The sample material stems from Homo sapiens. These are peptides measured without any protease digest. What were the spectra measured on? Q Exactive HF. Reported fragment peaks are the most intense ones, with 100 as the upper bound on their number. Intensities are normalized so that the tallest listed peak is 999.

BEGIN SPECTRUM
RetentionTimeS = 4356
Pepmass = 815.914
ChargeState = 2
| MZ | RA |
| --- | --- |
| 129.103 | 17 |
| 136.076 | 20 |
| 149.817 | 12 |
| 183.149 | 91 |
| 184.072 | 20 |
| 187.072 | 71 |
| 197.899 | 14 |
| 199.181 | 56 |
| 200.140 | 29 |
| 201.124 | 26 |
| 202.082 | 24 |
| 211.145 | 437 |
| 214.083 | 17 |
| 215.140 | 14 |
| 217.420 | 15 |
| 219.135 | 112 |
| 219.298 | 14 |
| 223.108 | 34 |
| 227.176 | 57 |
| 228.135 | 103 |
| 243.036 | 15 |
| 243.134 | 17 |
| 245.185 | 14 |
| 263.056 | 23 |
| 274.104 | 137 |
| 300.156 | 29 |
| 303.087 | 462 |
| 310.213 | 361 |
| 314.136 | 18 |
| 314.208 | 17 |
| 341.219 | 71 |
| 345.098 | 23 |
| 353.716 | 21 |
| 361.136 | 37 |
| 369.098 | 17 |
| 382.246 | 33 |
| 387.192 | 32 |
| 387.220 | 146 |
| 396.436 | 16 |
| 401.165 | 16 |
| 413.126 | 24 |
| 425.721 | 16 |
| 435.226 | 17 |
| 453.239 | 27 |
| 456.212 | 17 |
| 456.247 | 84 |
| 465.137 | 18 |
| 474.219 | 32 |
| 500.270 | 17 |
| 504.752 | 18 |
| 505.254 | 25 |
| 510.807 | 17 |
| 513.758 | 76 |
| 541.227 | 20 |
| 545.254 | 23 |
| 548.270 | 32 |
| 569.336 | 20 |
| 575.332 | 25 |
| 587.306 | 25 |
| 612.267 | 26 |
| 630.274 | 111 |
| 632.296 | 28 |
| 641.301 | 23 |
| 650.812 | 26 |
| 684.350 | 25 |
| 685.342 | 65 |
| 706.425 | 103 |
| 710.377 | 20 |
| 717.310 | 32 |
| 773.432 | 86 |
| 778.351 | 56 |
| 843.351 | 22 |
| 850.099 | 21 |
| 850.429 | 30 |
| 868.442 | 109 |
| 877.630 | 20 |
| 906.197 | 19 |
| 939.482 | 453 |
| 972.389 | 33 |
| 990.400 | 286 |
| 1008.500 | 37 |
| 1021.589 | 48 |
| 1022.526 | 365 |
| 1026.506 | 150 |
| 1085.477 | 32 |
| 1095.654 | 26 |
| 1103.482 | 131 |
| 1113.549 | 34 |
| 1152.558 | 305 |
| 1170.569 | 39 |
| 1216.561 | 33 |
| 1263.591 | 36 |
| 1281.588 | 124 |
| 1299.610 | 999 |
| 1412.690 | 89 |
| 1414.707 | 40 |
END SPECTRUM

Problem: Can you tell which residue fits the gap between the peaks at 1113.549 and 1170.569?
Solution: With a residue mass of 57.021, glycine (G) matches the gap of 57.020.

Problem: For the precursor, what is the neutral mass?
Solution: 1629.813 Da, where the mass equals 2 times (m/z − 1.00728).

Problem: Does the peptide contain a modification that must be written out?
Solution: Nope.

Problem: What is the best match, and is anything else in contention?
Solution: PLVPESSSAASSGELLS (99%)

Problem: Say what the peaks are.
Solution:
a2 183.149
internal GE 187.072
internal LL-CO 199.181
y2-H2O 201.124
b2 211.145
internal EL-CO 215.140
y2 219.135
internal LL 227.176
internal EL 243.134
internal SGE 274.104
internal GEL 300.156
b3 310.213
internal PES 314.136
y3-H2O 314.208
internal SSGE 361.136
internal SGEL 387.192
internal PESS 401.165
y5-H2O 500.270
y6-H2O 587.306
b7 710.377
b9-H2O 850.429
b9 868.442
b10 939.482
b11 1026.506
b12 1113.549
b13-H2O 1152.558
b13 1170.569
b14-H2O 1281.588
b14 1299.610
b15 1412.690

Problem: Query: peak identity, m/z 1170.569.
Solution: The identity of the m/z 1170.569 peak is b13: the first 13 residues (PLVPESSSAASSG), charge 1+.

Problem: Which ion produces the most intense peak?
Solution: The peak at m/z 1299.610 comes from b14, that is, the first 14 residues (PLVPESSSAASSGE), charge 1+.

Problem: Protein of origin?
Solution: Golgi reassembly-stacking protein 2 (GORASP2, Q9H8Y8), residues 369 to 385.

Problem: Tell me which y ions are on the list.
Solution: y2.